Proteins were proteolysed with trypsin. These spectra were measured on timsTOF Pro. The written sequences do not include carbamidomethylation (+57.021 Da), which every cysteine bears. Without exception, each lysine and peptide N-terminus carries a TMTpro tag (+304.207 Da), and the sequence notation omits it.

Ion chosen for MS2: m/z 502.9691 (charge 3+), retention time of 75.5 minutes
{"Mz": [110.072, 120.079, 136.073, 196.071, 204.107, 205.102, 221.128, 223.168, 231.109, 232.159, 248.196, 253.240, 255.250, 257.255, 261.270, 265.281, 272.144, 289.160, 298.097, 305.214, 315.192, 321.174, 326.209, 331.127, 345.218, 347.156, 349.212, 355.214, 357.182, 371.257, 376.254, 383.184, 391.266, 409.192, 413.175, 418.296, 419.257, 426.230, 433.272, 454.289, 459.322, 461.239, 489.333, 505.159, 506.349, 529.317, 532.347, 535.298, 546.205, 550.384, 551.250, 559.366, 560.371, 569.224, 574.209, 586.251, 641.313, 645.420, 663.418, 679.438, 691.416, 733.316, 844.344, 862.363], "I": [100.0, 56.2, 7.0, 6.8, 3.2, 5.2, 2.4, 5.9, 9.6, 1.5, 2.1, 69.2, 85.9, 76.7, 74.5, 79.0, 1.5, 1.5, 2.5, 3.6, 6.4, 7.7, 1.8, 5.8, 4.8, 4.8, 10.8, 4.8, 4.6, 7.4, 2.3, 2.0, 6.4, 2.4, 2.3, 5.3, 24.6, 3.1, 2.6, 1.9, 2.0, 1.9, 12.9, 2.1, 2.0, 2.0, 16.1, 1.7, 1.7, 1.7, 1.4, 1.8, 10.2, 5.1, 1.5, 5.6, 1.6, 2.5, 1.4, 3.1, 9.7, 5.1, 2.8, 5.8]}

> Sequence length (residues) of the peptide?
8 residues in total.

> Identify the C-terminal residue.
The residue is lysine (K).

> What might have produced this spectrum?
  IAAMHEVK | secure

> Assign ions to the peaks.
  110.072 imm H
  305.214 intact tag
  418.296 b1
  489.333 b2
  550.384 y2
  560.371 b3
  663.418 a4
  679.438 y3
  691.416 b4
Probable co-eluting peptide: NLIEFCHNR [z=3] - y2 289.160, y4 586.251, b3 645.420, y5 733.316, y6 862.363